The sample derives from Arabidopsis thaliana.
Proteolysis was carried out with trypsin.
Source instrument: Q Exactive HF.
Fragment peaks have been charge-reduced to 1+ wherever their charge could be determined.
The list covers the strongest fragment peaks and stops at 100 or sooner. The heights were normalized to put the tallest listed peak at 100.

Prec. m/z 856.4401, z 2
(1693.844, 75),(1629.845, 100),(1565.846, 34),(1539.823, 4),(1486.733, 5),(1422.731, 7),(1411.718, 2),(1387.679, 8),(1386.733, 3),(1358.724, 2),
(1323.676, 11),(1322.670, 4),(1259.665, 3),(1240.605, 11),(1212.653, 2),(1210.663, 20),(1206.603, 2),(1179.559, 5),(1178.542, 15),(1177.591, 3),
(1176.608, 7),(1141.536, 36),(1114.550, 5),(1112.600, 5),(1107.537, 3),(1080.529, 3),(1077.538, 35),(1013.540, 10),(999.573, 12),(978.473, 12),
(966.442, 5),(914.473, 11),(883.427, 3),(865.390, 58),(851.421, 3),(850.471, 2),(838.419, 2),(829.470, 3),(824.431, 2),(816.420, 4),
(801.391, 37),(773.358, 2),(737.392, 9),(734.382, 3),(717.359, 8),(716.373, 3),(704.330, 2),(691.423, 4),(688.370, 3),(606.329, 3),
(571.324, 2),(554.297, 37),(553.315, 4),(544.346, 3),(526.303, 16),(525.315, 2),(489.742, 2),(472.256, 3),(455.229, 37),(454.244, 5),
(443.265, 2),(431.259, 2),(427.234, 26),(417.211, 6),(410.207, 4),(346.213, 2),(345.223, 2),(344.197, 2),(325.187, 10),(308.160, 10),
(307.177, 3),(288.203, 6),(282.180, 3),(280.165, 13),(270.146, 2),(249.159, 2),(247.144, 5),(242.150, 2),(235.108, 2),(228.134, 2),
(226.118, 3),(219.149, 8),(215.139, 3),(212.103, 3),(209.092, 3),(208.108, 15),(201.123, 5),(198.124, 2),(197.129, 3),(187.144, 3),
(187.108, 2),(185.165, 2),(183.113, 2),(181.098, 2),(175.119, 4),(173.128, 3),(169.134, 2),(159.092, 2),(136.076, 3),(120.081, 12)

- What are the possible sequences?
  QPVFVYIPM[Oxidation]M[Oxidation]GELR, very likely, 90%

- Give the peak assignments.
  120.081 immonium F; 136.076 immonium Y; 175.119 y1; 198.124 a2; 208.108 b2-H2O; 209.092 b2-NH3; 226.118 b2; 288.203 y2; 307.177 b3-H2O; 308.160 b3-NH3; 325.187 b3; 344.197 int(PVF); 346.213 int(VFV); 410.207 int(FVY); 443.265 int(PVFV); 454.244 b4-H2O; 455.229 b4-NH3; 472.256 b4; 489.742 y8++; 553.315 b5-H2O; 554.297 b5-NH3; 571.324 b5; 606.329 int(PVFVY); 716.373 b6-H2O; 717.359 b6-NH3; 734.382 b6; 801.391 y7-CH4SO; 824.431 prec-CH4SO++; 865.390 y7; 914.473 y8-CH4SO; 978.473 y8; 1077.538 y9-CH4SO; 1141.536 y9; 1176.608 y10-CH4SO; 1240.605 y10; 1323.676 y11-CH4SO; 1387.679 y11; 1486.733 y12

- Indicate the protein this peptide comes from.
  Acetyl-CoA carboxylase 1 (ACC1, Q38970), residues 1990 to 2003 (other genes whose proteins hold it: 8).

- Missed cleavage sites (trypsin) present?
  None.

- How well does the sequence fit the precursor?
  From the calculated m/z, 856.4309, an error of +10.7 ppm follows.

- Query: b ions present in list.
  b2, b3, b4, b5 and b6.